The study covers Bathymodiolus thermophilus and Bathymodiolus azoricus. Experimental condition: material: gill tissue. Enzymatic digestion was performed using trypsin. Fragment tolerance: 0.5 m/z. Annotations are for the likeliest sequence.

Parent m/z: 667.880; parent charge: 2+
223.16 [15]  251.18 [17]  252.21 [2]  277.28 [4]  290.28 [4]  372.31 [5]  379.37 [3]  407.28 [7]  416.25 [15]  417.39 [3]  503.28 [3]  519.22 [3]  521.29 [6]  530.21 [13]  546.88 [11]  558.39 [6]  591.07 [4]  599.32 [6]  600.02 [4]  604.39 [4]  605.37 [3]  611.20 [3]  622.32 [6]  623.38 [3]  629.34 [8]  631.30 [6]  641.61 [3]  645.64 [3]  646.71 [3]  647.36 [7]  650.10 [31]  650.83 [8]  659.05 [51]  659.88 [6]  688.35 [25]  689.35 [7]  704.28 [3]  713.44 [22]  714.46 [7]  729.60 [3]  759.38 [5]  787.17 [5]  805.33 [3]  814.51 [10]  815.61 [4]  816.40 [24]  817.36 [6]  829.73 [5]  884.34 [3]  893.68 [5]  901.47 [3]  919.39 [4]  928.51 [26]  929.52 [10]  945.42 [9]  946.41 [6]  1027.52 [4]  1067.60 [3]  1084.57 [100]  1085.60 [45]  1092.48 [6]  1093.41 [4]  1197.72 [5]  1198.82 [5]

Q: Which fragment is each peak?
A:
223.16: a2+
251.18: b2+
290.28: b3-H2O+
372.31: y3-NH3+
407.28: b4+
521.29: b5+
530.21: b10++
604.39: b6-H2O+
622.32: b6+
623.38: b6+ isotope
659.05: precursor-H2O++
713.44: y6+
714.46: y6+ isotope
814.51: y7+
815.61: y7+ isotope
928.51: y8+
1027.52: y9+
1067.60: y10-NH3+
1084.57: y10+
1085.60: y10+ isotope
1197.72: y11+

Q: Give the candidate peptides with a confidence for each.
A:
#1 HIGVNTPINITR	high

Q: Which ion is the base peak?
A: m/z 1084.57 corresponds to y10+, i.e. the last 10 residues (GVNTPINITR), charge 1+.

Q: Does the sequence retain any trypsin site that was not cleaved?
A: No, none.